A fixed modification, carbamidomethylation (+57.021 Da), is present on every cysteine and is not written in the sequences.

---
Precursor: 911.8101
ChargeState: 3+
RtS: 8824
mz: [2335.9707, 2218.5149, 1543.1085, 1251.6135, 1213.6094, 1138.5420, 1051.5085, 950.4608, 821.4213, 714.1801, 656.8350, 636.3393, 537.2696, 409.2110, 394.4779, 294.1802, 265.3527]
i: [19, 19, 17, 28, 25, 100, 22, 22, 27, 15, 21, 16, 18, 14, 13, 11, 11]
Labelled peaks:
  1138.5420 y10
  1251.6135 y11
  821.4213 y7
  1213.6094 b11
  1051.5085 y9
  950.4608 y8
  537.2696 y4
  636.3393 y5
  409.2110 y3
  294.1802 y2
Rank 1: VSMPTENIVLEVAVLSTEGQVQDFK
Probability: 0.90
Elemental formula: C120H197N29O41S
Calculated monoisotopic mass: 2732.3942 Da
Precursor error: +5.2 ppm
Backbone bonds with an ion: 10 of 24
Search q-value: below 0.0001
Protein match: Adhesion G protein-coupled receptor L2 (Adgrl2, Q8JZZ7)
Residues: 665-689
Protein's organism: Mus musculus
Observed mass: 2732.408 Da
Order taken from the database: V1-E11, V12-V14, G19-Q20, F24-K25

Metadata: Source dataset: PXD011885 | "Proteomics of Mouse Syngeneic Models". Biological source: Mus musculus. Experimental condition: strain: RENCA; tumor type: renal cancer; extract: membrane-enriched fraction. Digestion enzyme: trypsin. Instrument: Q Exactive, HCD.